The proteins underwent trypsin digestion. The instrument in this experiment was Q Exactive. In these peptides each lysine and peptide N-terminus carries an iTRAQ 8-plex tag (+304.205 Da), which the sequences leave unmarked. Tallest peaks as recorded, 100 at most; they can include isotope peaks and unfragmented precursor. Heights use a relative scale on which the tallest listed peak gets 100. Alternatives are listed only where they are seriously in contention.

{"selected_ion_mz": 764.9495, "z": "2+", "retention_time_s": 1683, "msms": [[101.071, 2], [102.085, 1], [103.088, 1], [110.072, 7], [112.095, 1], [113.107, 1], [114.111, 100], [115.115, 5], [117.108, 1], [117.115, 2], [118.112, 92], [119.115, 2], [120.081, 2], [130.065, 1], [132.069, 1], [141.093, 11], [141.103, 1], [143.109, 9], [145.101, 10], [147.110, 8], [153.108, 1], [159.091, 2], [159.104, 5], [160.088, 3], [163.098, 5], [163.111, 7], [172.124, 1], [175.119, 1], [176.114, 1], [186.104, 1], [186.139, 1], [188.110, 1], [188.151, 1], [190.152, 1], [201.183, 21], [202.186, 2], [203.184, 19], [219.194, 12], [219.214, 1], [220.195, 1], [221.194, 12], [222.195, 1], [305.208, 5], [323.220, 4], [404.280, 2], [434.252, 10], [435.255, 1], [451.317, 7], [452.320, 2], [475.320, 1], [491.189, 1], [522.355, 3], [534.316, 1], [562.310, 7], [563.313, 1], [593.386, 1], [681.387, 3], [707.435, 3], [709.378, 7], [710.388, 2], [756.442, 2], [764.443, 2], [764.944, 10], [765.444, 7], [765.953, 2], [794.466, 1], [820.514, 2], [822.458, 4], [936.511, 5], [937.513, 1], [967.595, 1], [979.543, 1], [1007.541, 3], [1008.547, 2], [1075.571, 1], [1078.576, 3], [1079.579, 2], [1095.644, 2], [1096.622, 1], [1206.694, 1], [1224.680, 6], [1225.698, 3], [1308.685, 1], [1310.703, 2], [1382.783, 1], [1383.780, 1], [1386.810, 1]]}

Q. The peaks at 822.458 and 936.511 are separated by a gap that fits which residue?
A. The residue mass of asparagine (N) is 114.043, which matches the gap of 114.053.

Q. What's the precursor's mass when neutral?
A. 1527.884 Da, found by subtracting 1.00728 from the m/z and multiplying the difference by 2.

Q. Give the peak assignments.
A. immonium Q (101.07), reporter (113.11), reporter (114.11), reporter (115.12), reporter (117.11), reporter (117.12), reporter (118.11), reporter (119.12), b1 (434.25), b1 iso1 (435.26), y1 (451.32), y1 iso1 (452.32), y2 (522.36), a2 (534.32), b2 (562.31), b2 iso1 (563.31), y3 (593.39), a3 (681.39), y4 (707.44), b3 (709.38), b3 iso1 (710.39), prec-NH3 2+ (756.44), prec 2+ (764.94), prec 2+ iso1 (765.44), a4 (794.47), y5 (820.51), b4 (822.46), b5 (936.51), b5 iso1 (937.51), y6 (967.60), a6 (979.54), b6 (1007.54), b6 iso1 (1008.55), b7 (1078.58), b7 iso1 (1079.58), y7 (1095.64)

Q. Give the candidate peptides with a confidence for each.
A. EQFINAAK
Probability correct: 99%

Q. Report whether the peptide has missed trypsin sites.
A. No missed sites.

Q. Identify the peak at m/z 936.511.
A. m/z 936.511 represents b5, namely the first 5 residues (EQFIN), charge 1+.